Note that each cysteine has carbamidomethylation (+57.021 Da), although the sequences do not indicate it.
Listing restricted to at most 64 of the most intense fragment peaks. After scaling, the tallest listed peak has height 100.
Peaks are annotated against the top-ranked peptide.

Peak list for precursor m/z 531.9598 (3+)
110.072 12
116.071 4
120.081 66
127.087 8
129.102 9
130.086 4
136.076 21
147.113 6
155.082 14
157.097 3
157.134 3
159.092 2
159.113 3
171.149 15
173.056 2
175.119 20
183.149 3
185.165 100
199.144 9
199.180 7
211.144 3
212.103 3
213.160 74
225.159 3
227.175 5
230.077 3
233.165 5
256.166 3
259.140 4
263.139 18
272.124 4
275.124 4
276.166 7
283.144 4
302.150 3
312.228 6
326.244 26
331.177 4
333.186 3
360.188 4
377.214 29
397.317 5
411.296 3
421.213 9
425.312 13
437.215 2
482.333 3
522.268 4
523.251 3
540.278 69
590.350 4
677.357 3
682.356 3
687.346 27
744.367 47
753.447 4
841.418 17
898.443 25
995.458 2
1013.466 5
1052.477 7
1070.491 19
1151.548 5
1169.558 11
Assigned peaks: y1 +R at 175.12, y2 +T at 276.17, y3 +T at 377.21, y4 +Y at 540.28, y5 +F at 687.35, y6 +G at 744.37, y7 +P at 841.42, y7 2+ at 421.21, y8 +G at 898.44, y9 +D at 1013.47, y10 +G at 1070.49, y11 +V at 1169.56, b2 +VI at 213.16, b3 +I at 326.24, b4 +V at 425.31, b8 at 753.45, y2-NH3 at 259.14, y3-NH3 at 360.19, y4-H2O at 522.27, y4-NH3 at 523.25, y9-H2O at 995.46, y10-H2O at 1052.48, y11-H2O at 1151.55, y13-H2O 2+ at 682.36, a2 at 185.17, a4 at 397.32, internal GP-CO at 127.09, internal VG-CO at 129.10, internal GP at 155.08, internal VG at 157.10, internal VV-CO at 171.15, internal GD at 173.06, internal VV at 199.14, internal II-CO at 199.18, internal GPG at 212.10, internal II at 227.18, internal GDG at 230.08, internal VVG at 256.17, internal VGD at 272.12, internal PGF at 302.15, internal IVV at 312.23, imm F at 120.08, imm Y at 136.08
Candidates, best first: {"VIIVVGDGPGFYTTR": 0.99}
Formula: C74H116N18O21
Monoisotopic mass: 1592.8562 Da
Precursor error: +0.8 ppm
Matched intensity: 88%
Bond coverage: 13 of 14
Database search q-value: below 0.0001
Order taken from the database: V1-I2

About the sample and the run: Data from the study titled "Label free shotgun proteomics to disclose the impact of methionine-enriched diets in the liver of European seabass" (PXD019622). The biological source of the sample is Dicentrarchus labrax. Conditions of this sample: material: liver; time: 85 days of feeding. Enzyme: trypsin. The spectra were recorded on Q Exactive.